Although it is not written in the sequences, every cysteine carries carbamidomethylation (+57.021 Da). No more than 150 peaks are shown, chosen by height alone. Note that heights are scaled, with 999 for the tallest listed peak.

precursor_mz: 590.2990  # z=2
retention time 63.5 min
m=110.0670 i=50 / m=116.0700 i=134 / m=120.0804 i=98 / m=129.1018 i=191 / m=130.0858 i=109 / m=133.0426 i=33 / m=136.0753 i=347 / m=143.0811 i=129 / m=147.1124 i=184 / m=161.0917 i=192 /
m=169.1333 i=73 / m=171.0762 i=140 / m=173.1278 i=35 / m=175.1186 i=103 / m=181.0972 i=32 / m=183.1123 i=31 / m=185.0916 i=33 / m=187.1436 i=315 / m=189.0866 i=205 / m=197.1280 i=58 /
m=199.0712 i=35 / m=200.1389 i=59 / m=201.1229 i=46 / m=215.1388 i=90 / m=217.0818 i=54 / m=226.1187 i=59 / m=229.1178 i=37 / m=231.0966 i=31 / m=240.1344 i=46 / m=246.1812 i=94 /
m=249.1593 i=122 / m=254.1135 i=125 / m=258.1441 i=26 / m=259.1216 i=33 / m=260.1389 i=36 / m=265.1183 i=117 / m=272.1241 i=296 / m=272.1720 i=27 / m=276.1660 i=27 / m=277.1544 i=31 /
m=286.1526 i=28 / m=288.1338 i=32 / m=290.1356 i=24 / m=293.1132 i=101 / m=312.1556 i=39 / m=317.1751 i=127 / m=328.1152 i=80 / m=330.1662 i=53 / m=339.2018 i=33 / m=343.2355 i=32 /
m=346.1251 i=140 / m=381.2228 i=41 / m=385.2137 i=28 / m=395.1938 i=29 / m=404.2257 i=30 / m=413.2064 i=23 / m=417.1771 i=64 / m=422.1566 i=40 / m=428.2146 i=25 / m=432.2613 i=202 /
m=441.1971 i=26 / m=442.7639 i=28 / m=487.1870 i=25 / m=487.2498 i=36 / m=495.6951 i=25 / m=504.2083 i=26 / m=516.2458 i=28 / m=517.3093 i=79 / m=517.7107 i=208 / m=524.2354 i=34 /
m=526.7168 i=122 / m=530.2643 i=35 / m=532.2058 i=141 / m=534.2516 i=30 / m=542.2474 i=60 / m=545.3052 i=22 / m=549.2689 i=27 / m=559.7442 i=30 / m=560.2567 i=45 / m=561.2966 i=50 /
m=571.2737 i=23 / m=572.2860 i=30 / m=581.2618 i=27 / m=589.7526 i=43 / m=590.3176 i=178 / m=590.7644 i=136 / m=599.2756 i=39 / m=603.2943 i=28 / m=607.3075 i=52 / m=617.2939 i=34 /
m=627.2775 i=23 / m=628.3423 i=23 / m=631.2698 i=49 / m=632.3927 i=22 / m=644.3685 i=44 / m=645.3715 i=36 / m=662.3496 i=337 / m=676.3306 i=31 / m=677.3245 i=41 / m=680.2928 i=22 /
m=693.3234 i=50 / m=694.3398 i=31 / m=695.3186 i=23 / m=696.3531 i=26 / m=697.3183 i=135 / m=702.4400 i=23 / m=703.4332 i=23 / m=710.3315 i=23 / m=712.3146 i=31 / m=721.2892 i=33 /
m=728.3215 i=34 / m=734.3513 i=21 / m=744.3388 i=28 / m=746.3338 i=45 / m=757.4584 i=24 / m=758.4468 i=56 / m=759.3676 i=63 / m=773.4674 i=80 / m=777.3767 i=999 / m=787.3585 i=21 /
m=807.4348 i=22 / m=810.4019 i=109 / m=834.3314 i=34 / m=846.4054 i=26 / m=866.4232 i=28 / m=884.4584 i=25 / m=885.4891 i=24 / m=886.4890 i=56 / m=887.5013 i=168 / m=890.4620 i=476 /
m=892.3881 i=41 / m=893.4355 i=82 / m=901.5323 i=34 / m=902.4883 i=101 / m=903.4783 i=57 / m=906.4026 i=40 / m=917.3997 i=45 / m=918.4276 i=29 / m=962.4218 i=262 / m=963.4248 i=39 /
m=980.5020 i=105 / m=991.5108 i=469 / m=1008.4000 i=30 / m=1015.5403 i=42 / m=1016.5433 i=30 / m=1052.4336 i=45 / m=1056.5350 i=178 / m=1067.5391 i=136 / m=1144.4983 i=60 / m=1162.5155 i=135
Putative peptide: STTIDTEWVK (99%)
PTMs: none
Calculated monoisotopic mass: 1178.5819 Da
Precursor mass error: +1.3 ppm
Cleavages seen: 8 of 9
Neutral mass: 1178.583 Da
Peaks accounted for: 777.38 [y(6)] | 890.46 [y(7)] | 991.51 [y(8)] | 662.35 [y(5)] | 272.12 [b(3)-H2O] | 189.09 [b(2)] | 432.26 [y(3)] | 161.09 [a(2)] | 129.10 [y(1)-H2O] | 147.11 [y(1)] | 532.21 [int(DTEW)] | 346.13 [int(DTE)] | 171.08 [b(2)-H2O] | 130.09 [y(1)-NH3] | 246.18 [y(2)] | 328.12 [int(DTE-H2O)] | 417.18 [int(TEW)] | 759.37 [y(6)-H2O] | 330.17 [int(TID)] | 561.30 [y(4)] | 312.16 [int(TID-H2O)] | 487.25 [y(8)-H2O²⁺] | 516.25 [int(TEWV)] | 290.14 [b(3)]

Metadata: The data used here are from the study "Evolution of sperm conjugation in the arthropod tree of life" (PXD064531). Sample details: organism: Cuerna striata; material: spermatostyles (pooled from several males); extract: SDS-PAGE gel slice, in-gel tryptic digest; fraction: gel slice 2. Proteins were subjected to digestion with trypsin. The data come from Orbitrap Fusion Lumos.